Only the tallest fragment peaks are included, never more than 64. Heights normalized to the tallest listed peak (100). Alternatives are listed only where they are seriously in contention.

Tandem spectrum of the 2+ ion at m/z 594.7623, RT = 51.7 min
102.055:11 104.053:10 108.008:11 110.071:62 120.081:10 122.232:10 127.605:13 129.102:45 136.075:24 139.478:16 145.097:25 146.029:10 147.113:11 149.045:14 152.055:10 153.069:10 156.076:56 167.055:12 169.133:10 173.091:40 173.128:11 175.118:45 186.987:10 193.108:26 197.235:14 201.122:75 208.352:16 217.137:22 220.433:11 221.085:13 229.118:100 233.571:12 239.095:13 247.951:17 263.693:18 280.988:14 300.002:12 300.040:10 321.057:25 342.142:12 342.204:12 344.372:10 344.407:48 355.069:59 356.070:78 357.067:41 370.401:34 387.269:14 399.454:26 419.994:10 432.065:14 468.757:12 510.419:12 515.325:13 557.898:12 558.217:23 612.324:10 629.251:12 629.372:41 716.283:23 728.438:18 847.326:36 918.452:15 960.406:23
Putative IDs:
1. VEIMSASEGEH	near certain
Chemical formula: C48H77N13O20S
Monoisotopic mass: 1187.5129 Da
Precursor error: -2.4 ppm
Intensity explained: 31%
Bonds covered: 7 of 10
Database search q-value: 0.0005
Source protein: Peptide chain release factor 1 (prfA, P0A7I2)
Observed mass: 1187.510 Da
Peptide ends: one end was not made by the enzyme
Matched peaks: 102.055 imm E; 104.053 imm M; 110.071 imm H; 156.076 y1; 201.122 a2; 229.118 b2; 342.142 y3; 342.204 b3; 558.217 y5; 629.251 y6; 716.283 y7; 847.326 y8; 960.406 y9

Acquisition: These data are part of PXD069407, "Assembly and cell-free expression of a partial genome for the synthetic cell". Conditions of this sample: material: cell-free expression reaction (PURE system); time: 16 h at 37 °C; extract: tryptic digest. Proteins were cut into peptides with trypsin. Run on Q Exactive.